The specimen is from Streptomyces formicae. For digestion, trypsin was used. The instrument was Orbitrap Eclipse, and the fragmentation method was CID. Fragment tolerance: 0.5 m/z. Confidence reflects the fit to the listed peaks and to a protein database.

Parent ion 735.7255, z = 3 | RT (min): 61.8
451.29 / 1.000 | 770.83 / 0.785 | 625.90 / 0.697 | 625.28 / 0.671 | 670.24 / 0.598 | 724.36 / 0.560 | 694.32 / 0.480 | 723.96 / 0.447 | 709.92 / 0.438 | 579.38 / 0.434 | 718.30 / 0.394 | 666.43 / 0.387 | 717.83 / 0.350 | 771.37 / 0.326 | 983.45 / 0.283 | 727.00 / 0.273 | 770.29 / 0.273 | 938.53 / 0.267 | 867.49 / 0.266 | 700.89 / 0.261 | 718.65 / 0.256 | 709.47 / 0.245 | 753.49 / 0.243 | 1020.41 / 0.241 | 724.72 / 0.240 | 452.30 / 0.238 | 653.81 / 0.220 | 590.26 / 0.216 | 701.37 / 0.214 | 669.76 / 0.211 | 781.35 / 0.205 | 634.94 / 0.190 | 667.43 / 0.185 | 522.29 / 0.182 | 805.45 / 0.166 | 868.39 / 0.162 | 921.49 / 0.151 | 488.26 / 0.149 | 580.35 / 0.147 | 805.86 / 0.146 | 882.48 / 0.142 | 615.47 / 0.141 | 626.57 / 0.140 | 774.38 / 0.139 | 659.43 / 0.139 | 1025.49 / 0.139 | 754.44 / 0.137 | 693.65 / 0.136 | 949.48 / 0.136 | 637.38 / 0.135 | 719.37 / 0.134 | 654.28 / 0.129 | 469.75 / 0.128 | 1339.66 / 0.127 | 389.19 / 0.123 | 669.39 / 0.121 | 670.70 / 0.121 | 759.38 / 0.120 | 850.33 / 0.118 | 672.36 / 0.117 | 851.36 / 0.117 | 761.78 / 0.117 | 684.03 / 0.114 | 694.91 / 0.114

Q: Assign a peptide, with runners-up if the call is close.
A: {"[TMTpro]-LVAADYGDSAANSSQK[TMTpro]": "99%"}

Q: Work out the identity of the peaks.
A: 451.29 (y1) | 579.38 (y2) | 666.43 (y3) | 753.49 (y4) | 867.49 (y5) | 938.53 (y6) | 634.94 (y10 2+) | 659.43 (b4) | 670.24 (b11 2+) | 727.00 (b12 2+) | 770.83 (b13 2+) | 921.49 (y6-NH3) | 625.28 (b10-H2O 2+) | 717.83 (b12-H2O 2+) | 469.75 (y6 2+ or b6 2+) | 452.30 (y1 iso1) | 580.35 (y2 iso1) | 667.43 (y3 iso1) | 754.44 (y4 iso1) | 868.39 (y5 iso1)

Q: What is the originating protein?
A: Putative secreted solute-binding protein (KY5_3679c, A0A291QB37), residues 41 to 56.

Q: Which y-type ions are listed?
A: y1, y2, y3, y4, y5, y6 and y10.